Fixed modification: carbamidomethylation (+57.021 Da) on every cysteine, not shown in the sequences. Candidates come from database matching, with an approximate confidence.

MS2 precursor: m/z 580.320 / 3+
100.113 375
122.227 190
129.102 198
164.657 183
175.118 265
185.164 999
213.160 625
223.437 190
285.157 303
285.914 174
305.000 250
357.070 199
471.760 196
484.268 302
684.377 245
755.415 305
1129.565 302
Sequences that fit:
- VIVQGITGSEATVHTAR 0.90
Elemental formula: C74H127N23O25
Monoisotopic mass: 1737.9373 Da
Intensity explained: 63%
Bond coverage: 6 of 16
Protein: Succinate--CoA ligase [ADP-forming] subunit alpha (sucD, P9WGC7)
Residues: 14-30
Taxon: Mycobacterium tuberculosis
Observed mass: 1737.938 Da
Fragment annotation:
m/z 185.164: a2
m/z 213.160: b2
m/z 755.415: y7
m/z 285.157: int(VQG)
m/z 484.268: y4
m/z 1129.565: y11
m/z 175.118: y1
m/z 684.377: y6

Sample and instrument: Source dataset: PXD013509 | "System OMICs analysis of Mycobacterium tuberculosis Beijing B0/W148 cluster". This one is from Mycobacterium tuberculosis. Recorded for this sample: material: cells; medium: Middlebrook 7H9 with OADC; extract: whole-cell lysate, in-gel trypsin digest. For digestion, trypsin was used. Spectrometer: Q Exactive.